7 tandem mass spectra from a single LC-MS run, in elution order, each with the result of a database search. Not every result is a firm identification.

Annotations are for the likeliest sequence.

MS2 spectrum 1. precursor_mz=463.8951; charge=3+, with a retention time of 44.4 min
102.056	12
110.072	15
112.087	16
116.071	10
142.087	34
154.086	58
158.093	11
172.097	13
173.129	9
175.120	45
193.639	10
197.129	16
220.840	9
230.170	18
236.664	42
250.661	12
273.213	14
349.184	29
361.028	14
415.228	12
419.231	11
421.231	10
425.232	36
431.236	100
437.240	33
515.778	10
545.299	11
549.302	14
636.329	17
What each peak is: 112.087 = R-NH3 immonium; 158.093 = y1-NH3; 175.120 = y1; 193.639 = b1(2+); 230.170 = intact tag; 250.661 = b2(2+); 349.184 = y3; 431.236 = prec-H3PO4(3+); 515.778 = b8-H3PO4(2+); 549.302 = y5; 636.329 = y6
Possible identities:
* [+229.1629]-RNSS[+79.9663]SSLSSR (prob. 0.60)
* [+229.1629]-RNS[+79.9663]SSSLSSR (prob. 0.30)
* [+229.1629]-RNSSS[+79.9663]SLSSR (prob. 0.10)
Measured neutral mass: 1388.663 Da

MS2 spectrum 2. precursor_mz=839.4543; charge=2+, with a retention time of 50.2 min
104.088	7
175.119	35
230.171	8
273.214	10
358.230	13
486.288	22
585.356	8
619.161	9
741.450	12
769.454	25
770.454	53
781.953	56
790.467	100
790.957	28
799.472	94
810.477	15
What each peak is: 175.119 = y1; 230.171 = intact tag; 358.230 = b1; 486.288 = b2; 585.356 = b3; 770.454 = y7; 790.467 = prec-H3PO4(2+); 810.477 = b5-H3PO4
Possible identities:
* [+229.1629]-QQVRS[+79.9663]PVTNIAR (prob. 0.98)
Chemical formula: C65[13C]4H122N22[15N]O23P; Measured neutral mass: 1676.894 Da

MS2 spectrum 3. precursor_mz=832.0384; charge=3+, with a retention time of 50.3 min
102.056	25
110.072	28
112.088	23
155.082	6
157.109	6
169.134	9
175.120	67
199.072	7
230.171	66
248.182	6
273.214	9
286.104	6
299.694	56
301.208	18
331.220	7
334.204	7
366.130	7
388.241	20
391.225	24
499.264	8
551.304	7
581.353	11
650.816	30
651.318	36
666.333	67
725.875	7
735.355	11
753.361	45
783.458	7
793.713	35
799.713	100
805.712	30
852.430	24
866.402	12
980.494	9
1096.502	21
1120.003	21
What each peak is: 102.056 = E immonium; 112.088 = R-NH3 immonium; 157.109 = y1-H2O; 175.120 = y1; 230.171 = intact tag; 273.214 = a1; 299.694 = y5(2+); 301.208 = b1; 331.220 = y2; 334.204 = y6-H3PO4(2+); 366.130 = internal-SYD; 388.241 = b2; 391.225 = y7-H3PO4(2+); 499.264 = y9-H3PO4(2+); 551.304 = b3; 581.353 = y5-NH3; 650.816 = y12-H3PO4(2+); 651.318 = y12-H3PO4(2+) isotope; 666.333 = b4; 735.355 = b5-H2O; 753.361 = b5; 852.430 = b6; 1096.502 = b8
Possible identities:
* [+229.1629]-ASYDSVEDSSESENS[+79.9663]PVARR (prob. 0.98)
Chemical formula: C95[13C]4H158N28[15N]O44P; Measured neutral mass: 2493.093 Da

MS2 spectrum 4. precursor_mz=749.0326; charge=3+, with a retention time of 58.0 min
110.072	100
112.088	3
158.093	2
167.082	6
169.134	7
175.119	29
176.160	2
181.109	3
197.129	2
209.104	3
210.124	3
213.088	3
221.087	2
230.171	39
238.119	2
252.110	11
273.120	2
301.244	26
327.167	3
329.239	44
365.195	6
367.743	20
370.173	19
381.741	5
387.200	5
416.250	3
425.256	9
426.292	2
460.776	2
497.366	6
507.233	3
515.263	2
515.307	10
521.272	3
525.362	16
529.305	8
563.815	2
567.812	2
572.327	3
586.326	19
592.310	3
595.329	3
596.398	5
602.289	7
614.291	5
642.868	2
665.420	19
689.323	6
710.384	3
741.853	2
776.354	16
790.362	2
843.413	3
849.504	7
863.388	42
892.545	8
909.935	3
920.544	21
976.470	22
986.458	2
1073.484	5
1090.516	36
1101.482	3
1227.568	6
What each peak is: 110.072 = H immonium; 112.088 = R-NH3 immonium; 158.093 = y1-NH3; 169.134 = internal-PV-CO; 175.119 = y1; 181.109 = internal-AH-CO; 197.129 = internal-PV; 209.104 = internal-AH; 213.088 = internal-PD; 230.171 = intact tag; 252.110 = internal-HN; 273.120 = y2-NH3; 301.244 = a1; 329.239 = b1; 365.195 = internal-HNI; 370.173 = y3-NH3; 387.200 = y3; 426.292 = b2; 497.366 = a3; 507.233 = internal-PSAHN; 515.263 = y5; 525.362 = b3; 529.305 = b9-H3PO4(2+); 586.326 = b10-H3PO4(2+); 596.398 = b4; 602.289 = y6; 614.291 = y12(2+); 642.868 = b11-H3PO4(2+); 665.420 = b5-H3PO4; 689.323 = y7; 741.853 = y15(2+); 776.354 = y8; 849.504 = b7-H3PO4; 863.388 = y9; 909.935 = y19-H3PO4(2+); 920.544 = b8-H3PO4; 976.470 = y10; 1073.484 = y11-NH3; 1090.516 = y11; 1227.568 = y12
Possible identities:
* [+229.1629]-VPVAS[+79.9663]PSAHNISSSSGAPDR (prob. 0.99)
Chemical formula: C88[13C]4H151N27[15N]O35P; Measured neutral mass: 2244.076 Da

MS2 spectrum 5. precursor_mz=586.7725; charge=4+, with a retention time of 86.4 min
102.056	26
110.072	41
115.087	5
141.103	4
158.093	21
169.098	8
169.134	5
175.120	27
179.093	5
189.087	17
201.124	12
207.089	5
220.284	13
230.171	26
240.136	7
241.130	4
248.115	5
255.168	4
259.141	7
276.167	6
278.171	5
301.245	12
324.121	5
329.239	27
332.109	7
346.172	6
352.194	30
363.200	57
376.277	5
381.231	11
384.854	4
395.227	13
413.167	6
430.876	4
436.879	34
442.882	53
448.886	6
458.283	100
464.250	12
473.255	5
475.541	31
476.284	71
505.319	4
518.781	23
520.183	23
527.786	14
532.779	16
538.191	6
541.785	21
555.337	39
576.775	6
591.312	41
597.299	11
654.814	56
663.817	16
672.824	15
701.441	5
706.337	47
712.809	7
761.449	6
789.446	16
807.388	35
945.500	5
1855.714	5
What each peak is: 102.056 = E immonium; 110.072 = H immonium; 158.093 = y1-NH3; 175.120 = y1; 189.087 = internal-ST; 201.124 = internal-LS; 230.171 = intact tag; 259.141 = y2-NH3; 276.167 = y2; 301.245 = a1; 329.239 = b1; 332.109 = internal-TDD; 346.172 = y3-NH3; 363.200 = y3; 395.227 = b5(2+); 458.283 = b2; 473.255 = b7-H3PO4(2+); 475.541 = b10(3+); 476.284 = y4; 541.785 = b8-H3PO4(2+); 555.337 = b3; 591.312 = y5; 663.817 = b10-H3PO4(2+); 706.337 = y6; 712.809 = b10(2+); 761.449 = a5; 789.446 = b5; 807.388 = y7; 945.500 = b7-H3PO4
Possible identities:
* [+229.1629]-VEPPHSS[+79.9663]HEDLTDDLSTR (prob. 0.55)
* [+229.1629]-VEPPHS[+79.9663]SHEDLTDDLSTR (prob. 0.40)
Measured neutral mass: 2343.061 Da

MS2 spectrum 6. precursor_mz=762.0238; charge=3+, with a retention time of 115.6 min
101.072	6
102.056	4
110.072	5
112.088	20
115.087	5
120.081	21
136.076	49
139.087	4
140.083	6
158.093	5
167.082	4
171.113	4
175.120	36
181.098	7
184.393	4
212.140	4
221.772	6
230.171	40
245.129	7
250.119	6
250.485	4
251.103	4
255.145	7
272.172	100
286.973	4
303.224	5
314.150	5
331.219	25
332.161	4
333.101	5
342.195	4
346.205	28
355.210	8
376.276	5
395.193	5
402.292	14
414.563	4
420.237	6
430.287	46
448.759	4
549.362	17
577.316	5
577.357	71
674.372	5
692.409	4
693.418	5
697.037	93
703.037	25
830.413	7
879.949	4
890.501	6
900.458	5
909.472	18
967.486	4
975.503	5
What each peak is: 101.072 = Q immonium; 102.056 = E immonium; 112.088 = R-NH3 immonium; 120.081 = F immonium; 136.076 = Y immonium; 158.093 = y1-NH3; 175.120 = y1; 230.171 = intact tag; 245.129 = internal-FP; 251.103 = internal-SY; 255.145 = y2-NH3; 272.172 = y2; 303.224 = a1; 314.150 = internal-PFS-H2O; 331.219 = b1; 332.161 = internal-PFS; 346.205 = y6-H3PO4(2+); 395.193 = y6(2+); 402.292 = a2; 430.287 = b2; 549.362 = a3; 577.357 = b3; 890.501 = b6-H2O
Possible identities:
* [+229.1629]-TVFPFSYQES[+79.9663]PPRS[+79.9663]PR (prob. 0.60)
* [+229.1629]-TVFPFS[+79.9663]YQESPPRS[+79.9663]PR (prob. 0.20)
* [+229.1629]-TVFPFSY[+79.9663]QESPPRS[+79.9663]PR (prob. 0.05)
Measured neutral mass: 2283.050 Da

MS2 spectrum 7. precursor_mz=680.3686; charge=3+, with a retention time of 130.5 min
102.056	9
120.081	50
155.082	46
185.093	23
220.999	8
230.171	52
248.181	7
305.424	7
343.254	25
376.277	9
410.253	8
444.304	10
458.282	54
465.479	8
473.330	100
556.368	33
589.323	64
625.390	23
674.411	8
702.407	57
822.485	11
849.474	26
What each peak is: 120.081 = F immonium; 155.082 = internal-PG; 185.093 = internal-PS; 230.171 = intact tag; 343.254 = b1; 376.277 = y1; 458.282 = b2; 473.330 = y2; 556.368 = y3-H3PO4; 589.323 = b3; 674.411 = a4; 702.407 = b4; 849.474 = b5
Possible identities:
* [+229.1629]-IDMIFTPGPPST[+79.9663]PK[+229.1629] (prob. 0.75)
* [+229.1629]-IDMIFT[+79.9663]PGPPSTPK[+229.1629] (prob. 0.10)
* none of these (prob. 0.15)
Measured neutral mass: 2038.084 Da

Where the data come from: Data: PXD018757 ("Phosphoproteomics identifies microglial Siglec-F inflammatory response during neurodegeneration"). organism=Mus musculus. Experimental condition: method: TMT labelled, phosphopeptide enrichment, LC-MS/MS. Digestion of the proteins employed trypsin. Precursors were fragmented using HCD.